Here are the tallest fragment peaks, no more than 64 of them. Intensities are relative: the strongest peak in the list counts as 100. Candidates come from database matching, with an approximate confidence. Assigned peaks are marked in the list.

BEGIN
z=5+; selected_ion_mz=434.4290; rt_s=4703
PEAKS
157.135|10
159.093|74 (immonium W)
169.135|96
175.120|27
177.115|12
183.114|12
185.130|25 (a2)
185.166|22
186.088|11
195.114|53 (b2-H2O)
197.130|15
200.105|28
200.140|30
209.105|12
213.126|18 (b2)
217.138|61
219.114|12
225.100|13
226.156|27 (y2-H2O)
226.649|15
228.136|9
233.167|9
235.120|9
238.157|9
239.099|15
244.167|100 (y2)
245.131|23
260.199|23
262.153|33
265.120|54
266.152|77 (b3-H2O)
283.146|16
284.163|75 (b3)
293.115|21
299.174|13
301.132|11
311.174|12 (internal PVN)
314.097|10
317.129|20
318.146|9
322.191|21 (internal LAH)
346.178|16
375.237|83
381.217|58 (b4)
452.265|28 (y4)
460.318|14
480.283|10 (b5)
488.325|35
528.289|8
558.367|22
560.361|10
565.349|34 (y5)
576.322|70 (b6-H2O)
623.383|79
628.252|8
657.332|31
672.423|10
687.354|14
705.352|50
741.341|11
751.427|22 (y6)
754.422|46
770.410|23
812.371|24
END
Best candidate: [+26.0157]-VSAPVNLYHSHDAWLAHPK (prob. 0.40); else anything else (prob. 0.60)

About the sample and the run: Sample from Bombyx mori. Sample details: material: whole animal; time: egg, freshly laid (white); stage: egg. Cleavage enzyme: trypsin. How were the spectra acquired? On Orbitrap Exploris 480, using HCD.